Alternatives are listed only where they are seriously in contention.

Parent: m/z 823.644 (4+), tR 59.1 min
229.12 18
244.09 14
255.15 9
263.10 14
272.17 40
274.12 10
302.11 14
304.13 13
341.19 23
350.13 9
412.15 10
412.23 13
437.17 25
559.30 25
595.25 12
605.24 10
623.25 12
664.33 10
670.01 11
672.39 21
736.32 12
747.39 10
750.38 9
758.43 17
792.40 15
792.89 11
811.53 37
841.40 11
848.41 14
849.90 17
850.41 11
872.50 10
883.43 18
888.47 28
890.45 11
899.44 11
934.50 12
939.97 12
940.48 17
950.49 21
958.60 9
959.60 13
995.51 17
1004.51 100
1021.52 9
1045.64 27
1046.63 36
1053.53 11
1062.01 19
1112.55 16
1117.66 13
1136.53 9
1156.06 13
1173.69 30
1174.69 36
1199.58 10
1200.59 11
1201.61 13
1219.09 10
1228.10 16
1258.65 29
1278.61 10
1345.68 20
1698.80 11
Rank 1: SSFDWLTGSSTDPLVDHTSPSSDSLLFAH(cam)K (70%); alternatively SSFDWLTGSSTDPLVDHTSPSSDSLLFAHK(cam) (5%)
The fragments leave the site open.
What each peak is under the best match:
229.12 18 unknown
244.09 14 unknown
255.15 9 unknown
263.10 14 FD internal
272.17 40 unknown
274.12 10 DW-CO internal
302.11 14 DW internal
304.13 13 b3-H2O
341.19 23 y2
350.13 9 SFD internal
412.15 10 unknown
412.23 13 y3
437.17 25 b4
559.30 25 y4
595.25 12 a5
605.24 10 b5-H2O
623.25 12 b5
664.33 10 y12-H2O(2+)
670.01 11 y18(3+)
672.39 21 y5
736.32 12 b6
747.39 10 unknown
750.38 9 unknown
758.43 17 unknown
792.40 15 y14(2+)
792.89 11 unknown
811.53 37 unknown
841.40 11 y15-NH3(2+)
848.41 14 unknown
849.90 17 y15(2+)
850.41 11 unknown
872.50 10 y7
883.43 18 unknown
888.47 28 unknown
890.45 11 y25(3+)
899.44 11 y16(2+)
934.50 12 unknown
939.97 12 unknown
940.48 17 unknown
950.49 21 unknown
958.60 9 unknown
959.60 13 unknown
995.51 17 y18-H2O(2+)
1004.51 100 y18(2+)
1021.52 9 unknown
1045.64 27 unknown
1046.63 36 unknown
1053.53 11 y19-NH3(2+)
1062.01 19 y19(2+)
1112.55 16 y20(2+)
1117.66 13 unknown
1136.53 9 unknown
1156.06 13 y21(2+)
1173.69 30 unknown
1174.69 36 unknown
1199.58 10 y22(2+)
1200.59 11 unknown
1201.61 13 unknown
1219.09 10 y23-H2O(2+)
1228.10 16 y23(2+)
1258.65 29 y11
1278.61 10 y24(2+)
1345.68 20 y12
1698.80 11 y15

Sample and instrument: Origin (species): Homo sapiens. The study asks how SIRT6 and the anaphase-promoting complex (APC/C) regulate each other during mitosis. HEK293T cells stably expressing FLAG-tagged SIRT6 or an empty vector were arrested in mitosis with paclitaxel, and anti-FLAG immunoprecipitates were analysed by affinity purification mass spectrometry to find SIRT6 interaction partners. Conditions of this sample: strain: HEK293T; material: cells; treatment: paclitaxel (mitotic arrest); time: mitosis; medium: DMEM with 10% fetal bovine serum; extract: anti-FLAG immunoprecipitation, in-gel digest. The peptides come from proteins digested with trypsin. Instrument: Q Exactive HF; fragmentation: HCD.